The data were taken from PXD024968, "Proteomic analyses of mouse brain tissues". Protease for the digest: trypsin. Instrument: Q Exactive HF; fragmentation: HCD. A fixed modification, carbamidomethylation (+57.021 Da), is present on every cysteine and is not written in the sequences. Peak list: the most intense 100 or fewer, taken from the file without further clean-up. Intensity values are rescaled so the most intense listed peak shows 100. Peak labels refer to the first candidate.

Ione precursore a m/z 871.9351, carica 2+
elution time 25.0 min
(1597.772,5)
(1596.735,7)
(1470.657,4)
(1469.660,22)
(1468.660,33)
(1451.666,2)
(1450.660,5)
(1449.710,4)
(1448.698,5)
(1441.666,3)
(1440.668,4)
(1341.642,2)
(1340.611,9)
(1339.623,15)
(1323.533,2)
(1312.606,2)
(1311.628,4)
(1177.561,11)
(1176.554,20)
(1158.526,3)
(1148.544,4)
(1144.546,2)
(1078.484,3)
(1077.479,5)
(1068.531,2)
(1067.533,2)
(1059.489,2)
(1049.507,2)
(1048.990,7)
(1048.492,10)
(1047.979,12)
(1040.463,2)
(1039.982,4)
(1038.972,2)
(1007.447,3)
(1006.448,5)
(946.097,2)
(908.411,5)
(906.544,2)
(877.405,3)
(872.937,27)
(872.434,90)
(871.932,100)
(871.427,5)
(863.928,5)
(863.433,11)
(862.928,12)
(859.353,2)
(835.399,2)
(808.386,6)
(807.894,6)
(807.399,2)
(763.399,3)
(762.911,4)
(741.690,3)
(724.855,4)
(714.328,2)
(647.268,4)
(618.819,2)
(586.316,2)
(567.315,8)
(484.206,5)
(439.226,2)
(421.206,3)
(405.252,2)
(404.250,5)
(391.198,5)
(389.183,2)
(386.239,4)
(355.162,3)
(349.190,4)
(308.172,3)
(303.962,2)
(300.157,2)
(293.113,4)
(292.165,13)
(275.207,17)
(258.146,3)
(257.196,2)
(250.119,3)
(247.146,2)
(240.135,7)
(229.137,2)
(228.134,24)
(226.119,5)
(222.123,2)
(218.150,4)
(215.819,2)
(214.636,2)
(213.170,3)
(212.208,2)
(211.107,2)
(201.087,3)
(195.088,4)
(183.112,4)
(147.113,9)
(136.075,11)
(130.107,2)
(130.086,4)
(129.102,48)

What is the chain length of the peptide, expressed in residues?
Residues: 14.

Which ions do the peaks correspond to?
y1-H2O+ (129.102) | y1-NH3+ (130.086) | y1-H2O+ 13C (130.107) | imm(Y) (136.075) | y1+ (147.113) | b2+ (201.087) | y2-H2O+ (257.196) | y2+ (275.207) | b3+ (300.157) | y3-H2O+ (386.239) | y3+ (404.250) | y3+ 13C (405.252) | internal YEK (421.206) | y4+ (567.315) | precursor-H2O++ (862.928) | precursor-H2O++ 13C (863.433) | precursor-H2O++ 13C2 (863.928) | precursor++ (871.932) | precursor++ 13C (872.434) | precursor++ 13C2 (872.937) | b7+ (877.405) | b8+ (1006.448) | b8+ 13C (1007.447) | b9-H2O+ (1059.489) | b9+ (1077.479) | b9+ 13C (1078.484) | b10-H2O+ (1158.526) | b10+ (1176.554) | b10+ 13C (1177.561) | a11+ (1311.628) | b11+ (1339.623) | a12+ (1440.668) | a12+ 13C (1441.666) | b12-H2O+ (1450.660) | b12-H2O+ 13C (1451.666) | b12+ (1468.660) | b12+ 13C (1469.660) | b12+ 13C2 (1470.657) | b13+ (1596.735)

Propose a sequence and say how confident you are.
#1 EAVYEREEAVYEKK [0.98]

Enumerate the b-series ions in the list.
b2, b3, b7, b8, b9, b10, b11, b12 and b13.